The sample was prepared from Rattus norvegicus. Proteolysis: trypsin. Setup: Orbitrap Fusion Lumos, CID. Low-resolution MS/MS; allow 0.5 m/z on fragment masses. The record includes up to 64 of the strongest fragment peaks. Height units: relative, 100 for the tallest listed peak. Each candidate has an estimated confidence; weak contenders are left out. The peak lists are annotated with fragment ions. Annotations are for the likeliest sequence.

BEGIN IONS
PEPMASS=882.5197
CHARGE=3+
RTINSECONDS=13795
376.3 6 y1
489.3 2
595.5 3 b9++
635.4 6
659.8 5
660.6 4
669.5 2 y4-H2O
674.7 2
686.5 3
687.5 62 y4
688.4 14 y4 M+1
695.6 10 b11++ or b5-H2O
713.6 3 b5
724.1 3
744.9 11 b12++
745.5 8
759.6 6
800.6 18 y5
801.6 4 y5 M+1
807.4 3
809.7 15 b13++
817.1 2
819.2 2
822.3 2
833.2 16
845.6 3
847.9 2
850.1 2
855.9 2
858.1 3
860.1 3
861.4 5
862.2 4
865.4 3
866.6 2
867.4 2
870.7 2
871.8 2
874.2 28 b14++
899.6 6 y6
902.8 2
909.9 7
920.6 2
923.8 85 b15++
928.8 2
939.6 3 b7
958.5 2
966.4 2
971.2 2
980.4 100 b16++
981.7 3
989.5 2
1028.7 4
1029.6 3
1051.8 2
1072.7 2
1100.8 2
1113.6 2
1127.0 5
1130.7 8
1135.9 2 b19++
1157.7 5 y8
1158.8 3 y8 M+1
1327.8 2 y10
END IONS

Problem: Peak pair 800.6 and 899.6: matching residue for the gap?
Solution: The observed gap, 99.0, agrees with the residue mass of valine (V), 99.1.

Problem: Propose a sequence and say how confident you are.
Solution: (+229.16)-VLLASPELHEAVEEVLPTLK(+229.16) (confident)

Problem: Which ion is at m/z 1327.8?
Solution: The ion observed at m/z 1327.8 is y10. It represents the last 10 residues (AVEEVLPTLK), charge 1+.